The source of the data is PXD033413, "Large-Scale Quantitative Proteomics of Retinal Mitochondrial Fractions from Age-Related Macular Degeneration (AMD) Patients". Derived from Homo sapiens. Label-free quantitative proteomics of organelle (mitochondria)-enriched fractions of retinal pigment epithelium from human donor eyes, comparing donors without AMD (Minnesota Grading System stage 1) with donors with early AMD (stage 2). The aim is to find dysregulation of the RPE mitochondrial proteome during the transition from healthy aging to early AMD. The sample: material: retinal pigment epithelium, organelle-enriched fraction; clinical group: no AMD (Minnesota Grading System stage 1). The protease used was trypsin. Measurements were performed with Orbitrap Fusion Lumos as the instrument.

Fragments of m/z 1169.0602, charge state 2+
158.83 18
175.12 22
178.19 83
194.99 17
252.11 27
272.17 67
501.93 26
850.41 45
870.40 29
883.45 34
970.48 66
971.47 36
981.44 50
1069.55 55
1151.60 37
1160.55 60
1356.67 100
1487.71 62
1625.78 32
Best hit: AIEEGVNHMWTVSAFQQHPR 90%
Modifications: none
Molecular formula: C103H153N31O30S
Precursor error: -2.6 ppm
Bonds covered: 7 of 19
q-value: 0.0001
Precursor neutral mass: 2336.106 Da
Fragment assignments: 175.12 y1; 272.17 y2; 850.41 b8; 883.45 y7; 970.48 y8; 981.44 b9; 1069.55 y9; 1160.55 p-NH3^2; 1356.67 y11; 1487.71 y12